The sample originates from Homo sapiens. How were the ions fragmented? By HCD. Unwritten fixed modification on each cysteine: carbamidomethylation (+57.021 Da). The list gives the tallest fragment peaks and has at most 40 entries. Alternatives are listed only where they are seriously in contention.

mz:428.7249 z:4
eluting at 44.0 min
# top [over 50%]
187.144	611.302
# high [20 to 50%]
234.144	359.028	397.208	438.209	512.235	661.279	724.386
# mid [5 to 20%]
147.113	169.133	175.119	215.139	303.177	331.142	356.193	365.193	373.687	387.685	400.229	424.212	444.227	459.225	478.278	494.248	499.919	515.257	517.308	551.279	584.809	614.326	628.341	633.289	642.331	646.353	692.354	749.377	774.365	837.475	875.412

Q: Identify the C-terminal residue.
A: K, that is, lysine.

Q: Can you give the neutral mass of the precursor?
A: Neutral mass: 1710.870 Da; formula: (m/z − 1.00728) × 4.

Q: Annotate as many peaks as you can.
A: y1 (147.113), a2 (187.144), b2 (215.139), y2 (234.144), y3 (397.208), b8++ (438.209), y13+++ (499.919), y4 (512.235), y10++ (584.809), y5 (611.302), y12++ (692.354), y6 (724.386), y13++ (749.377), y7 (837.475), b8 (875.412)

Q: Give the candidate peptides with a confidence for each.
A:
#1 TLNTNHGHILVDYSK (0.99)